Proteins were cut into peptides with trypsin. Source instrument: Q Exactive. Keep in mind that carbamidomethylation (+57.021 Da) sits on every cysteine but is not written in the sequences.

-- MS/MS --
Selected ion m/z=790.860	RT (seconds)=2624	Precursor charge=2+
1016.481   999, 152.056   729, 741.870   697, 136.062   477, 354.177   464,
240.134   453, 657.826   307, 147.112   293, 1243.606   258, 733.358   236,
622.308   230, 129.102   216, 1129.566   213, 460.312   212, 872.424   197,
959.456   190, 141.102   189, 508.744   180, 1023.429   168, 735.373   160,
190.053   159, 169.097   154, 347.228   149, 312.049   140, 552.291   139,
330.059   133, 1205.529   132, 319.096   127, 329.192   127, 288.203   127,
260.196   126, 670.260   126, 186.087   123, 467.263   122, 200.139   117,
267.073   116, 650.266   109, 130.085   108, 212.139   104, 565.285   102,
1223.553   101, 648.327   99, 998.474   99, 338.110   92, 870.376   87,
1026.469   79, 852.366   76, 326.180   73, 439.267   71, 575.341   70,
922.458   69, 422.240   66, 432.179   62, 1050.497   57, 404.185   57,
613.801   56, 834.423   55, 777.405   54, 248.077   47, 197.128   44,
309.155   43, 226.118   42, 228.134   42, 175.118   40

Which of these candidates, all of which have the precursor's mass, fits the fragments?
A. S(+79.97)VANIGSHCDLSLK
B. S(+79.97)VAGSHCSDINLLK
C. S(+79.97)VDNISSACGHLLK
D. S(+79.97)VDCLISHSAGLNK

A, S(+79.97)VANIGSHCDLSLK. Matched b and y ions per candidate: 17 for A, 7 for B, 4 for C and 3 for D.

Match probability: 99%
Assigned peaks: y1-18 = 129.102, y1-17 = 130.085, y1 = 147.112, b2-98 = 169.097, AN internal = 186.087, NI-28 internal = 200.139, NI internal = 228.134, b3-98 = 240.134, y2 = 260.196, b2 = 267.073, b3 = 338.110, y3 = 347.228, b4-98 = 354.177, y4 = 460.312, b5-98 = 467.263, y9^2+ = 508.744, y10^2+ = 565.285, y5 = 575.341, y11^2+ = 622.308, y12^2+ = 657.826, y6 = 735.373, prec-98^2+ = 741.870, y7 = 872.424, y8 = 959.456, y9-18 = 998.474, y9 = 1016.481, b10-98 = 1023.429, y10 = 1129.566, b12-98 = 1223.553, y11 = 1243.606